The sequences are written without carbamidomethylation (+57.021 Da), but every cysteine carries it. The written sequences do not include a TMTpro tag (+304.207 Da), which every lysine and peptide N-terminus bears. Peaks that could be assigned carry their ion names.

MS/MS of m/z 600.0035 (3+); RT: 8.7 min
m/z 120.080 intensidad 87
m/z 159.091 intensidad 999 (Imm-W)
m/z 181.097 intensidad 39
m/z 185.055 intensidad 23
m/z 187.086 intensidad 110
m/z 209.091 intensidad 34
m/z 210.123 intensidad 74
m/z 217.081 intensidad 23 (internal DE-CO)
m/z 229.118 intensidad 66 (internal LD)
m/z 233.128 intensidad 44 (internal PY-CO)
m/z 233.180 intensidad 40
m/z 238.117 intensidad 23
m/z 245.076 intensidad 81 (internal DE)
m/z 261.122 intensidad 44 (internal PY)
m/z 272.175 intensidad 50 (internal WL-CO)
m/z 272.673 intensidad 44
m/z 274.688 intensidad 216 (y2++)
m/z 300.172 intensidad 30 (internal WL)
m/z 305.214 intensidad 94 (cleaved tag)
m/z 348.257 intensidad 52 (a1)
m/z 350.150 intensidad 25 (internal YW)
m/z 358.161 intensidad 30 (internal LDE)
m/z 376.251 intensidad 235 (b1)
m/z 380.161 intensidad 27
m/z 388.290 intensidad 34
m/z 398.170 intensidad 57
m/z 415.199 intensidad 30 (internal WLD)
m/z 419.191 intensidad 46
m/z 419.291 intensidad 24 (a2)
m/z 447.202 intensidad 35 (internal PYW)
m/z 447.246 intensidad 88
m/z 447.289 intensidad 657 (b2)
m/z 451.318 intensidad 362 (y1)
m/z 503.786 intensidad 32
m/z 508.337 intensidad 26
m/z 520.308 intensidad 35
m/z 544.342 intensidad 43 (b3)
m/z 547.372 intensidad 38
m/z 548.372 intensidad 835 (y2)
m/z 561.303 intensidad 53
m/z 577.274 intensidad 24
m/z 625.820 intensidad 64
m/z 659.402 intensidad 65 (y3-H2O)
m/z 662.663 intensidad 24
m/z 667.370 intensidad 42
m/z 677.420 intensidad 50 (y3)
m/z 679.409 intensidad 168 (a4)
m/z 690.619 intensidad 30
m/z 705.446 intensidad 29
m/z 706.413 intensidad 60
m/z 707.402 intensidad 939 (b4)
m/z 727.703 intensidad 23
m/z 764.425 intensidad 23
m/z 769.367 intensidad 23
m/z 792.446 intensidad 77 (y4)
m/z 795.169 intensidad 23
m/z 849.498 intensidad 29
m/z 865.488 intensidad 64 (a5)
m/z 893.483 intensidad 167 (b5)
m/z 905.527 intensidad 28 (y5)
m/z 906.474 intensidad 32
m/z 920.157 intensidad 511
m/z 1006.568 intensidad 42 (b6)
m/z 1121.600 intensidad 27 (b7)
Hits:
- AAPYWLDEPK (confident)
PTMs: only the fixed ones
Elemental formula: C73[13C]14H130N14[15N]4O22
Precursor mass error: -4.0 ppm
Matched intensity: 75%
Bond coverage: 9 of 9
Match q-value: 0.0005
From protein: Neurofascin (NFASC, O94856)
Protein's organism: Homo sapiens
Measured neutral mass: 1796.989 Da

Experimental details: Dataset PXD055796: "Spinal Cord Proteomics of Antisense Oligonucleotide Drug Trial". The sample material stems from Homo sapiens. Sample conditions: run type: fraction series; material: spinal cord tissue; extract: high-pH reversed-phase peptide fraction; fraction: 87. Proteolytic enzyme: trypsin. Run on Orbitrap Astral, fragmented with HCD.